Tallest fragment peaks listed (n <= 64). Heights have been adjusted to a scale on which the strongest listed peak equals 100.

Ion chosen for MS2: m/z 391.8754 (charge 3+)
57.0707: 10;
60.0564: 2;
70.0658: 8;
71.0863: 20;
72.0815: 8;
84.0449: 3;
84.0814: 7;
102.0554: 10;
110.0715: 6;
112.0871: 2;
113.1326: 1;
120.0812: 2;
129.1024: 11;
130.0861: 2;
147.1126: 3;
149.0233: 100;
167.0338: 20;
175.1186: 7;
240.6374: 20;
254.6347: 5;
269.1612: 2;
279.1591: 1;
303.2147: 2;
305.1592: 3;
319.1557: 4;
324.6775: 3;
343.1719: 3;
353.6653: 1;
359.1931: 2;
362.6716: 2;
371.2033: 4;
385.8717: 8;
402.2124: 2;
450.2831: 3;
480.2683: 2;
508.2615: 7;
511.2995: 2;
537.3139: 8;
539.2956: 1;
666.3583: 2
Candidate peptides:
#1 VRDHESFKR	99%
Modified residues: none
Theoretical neutral mass: 1172.6051 Da
Precursor error: -0.6 ppm
Share of listed intensity explained: 32%
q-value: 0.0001
Fragment matches:
m/z 175.12: y1
m/z 303.21: y2
m/z 450.28: y3
m/z 537.31: y4
m/z 269.16: y4++
m/z 666.36: y5
m/z 402.21: y6++
m/z 371.20: b3
m/z 508.26: b4
m/z 254.63: b4++
m/z 319.16: b5++
m/z 362.67: b6++
m/z 324.68: y5-H2O++
m/z 353.67: b6-H2O++
m/z 480.27: a4
m/z 385.87: p-H2O+++
m/z 72.08: V immonium
m/z 84.04: E-H2O immonium
m/z 84.08: K-NH3 immonium
m/z 102.06: E immonium
m/z 110.07: H immonium
m/z 112.09: R-NH3 immonium
m/z 120.08: F immonium

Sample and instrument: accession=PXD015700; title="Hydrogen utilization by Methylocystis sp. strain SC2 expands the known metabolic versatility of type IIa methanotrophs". Source species: Methylocystis hydrogenophila. The sample: strain: SC2; material: cells. Digest: trypsin. Measurements were performed with Q Exactive as the instrument.